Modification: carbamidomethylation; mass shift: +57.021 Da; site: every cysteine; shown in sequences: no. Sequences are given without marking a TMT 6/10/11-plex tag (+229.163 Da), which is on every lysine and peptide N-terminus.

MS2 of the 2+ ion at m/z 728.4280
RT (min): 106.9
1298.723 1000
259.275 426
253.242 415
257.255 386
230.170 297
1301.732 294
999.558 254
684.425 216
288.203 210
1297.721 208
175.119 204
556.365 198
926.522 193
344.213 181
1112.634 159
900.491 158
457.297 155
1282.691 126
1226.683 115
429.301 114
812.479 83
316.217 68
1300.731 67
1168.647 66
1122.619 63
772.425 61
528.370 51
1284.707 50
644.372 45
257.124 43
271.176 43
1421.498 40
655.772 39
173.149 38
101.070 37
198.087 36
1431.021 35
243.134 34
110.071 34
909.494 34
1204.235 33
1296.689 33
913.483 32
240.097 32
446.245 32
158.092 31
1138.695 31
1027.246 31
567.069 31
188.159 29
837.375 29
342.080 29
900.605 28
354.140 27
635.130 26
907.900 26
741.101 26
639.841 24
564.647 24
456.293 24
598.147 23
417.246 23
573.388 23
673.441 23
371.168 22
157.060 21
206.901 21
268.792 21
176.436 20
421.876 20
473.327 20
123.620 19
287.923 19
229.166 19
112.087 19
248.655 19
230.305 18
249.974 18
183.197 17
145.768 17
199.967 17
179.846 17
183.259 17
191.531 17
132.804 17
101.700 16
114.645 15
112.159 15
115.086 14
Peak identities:
- 175.119: y1 +R
- 288.203: y2 +L
- 417.246: y3 +E
- 644.372: y5 +NI
- 772.425: y6 +Q
- 900.491: y7 +Q
- 999.558: y8 +V
- 1112.634: y9 +L
- 344.213: b1 +N
- 457.297: b2 +L
- 556.365: b3 +V
- 684.425: b4 +Q
- 812.479: b5 +Q
- 926.522: b6 +N
- 1168.647: b8 +IE
- 158.092: y1-NH3
- 271.176: y2-NH3
- 909.494: b6-NH3
- 316.217: a1
- 429.301: a2
- 528.370: a3
- 371.168: internal QQN
- 101.070: Imm-Q
- 112.087: Imm-R-NH3
- 230.170: cleaved tag
Proposed peptides:
1) NLVQQNIELR - 99%
PTMs: only the fixed ones; Monoisotopic mass: 1454.8408 Da; Mass error: +0.4 ppm; Share of listed intensity explained: 39%; Taxon: Mytilus galloprovincialis

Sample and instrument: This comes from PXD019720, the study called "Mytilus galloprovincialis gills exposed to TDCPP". The sample under study is from Mytilus galloprovincialis. Sample conditions: run type: fraction series; material: gills; mixed conditions: control, solvent control (acetone) and TDCPP 10 µg/L at 7 and 28 days; extract: high pH reversed-phase peptide fraction; fraction: fraction 4. Protein digestion was performed with trypsin. Instrument of acquisition: LTQ Orbitrap Elite.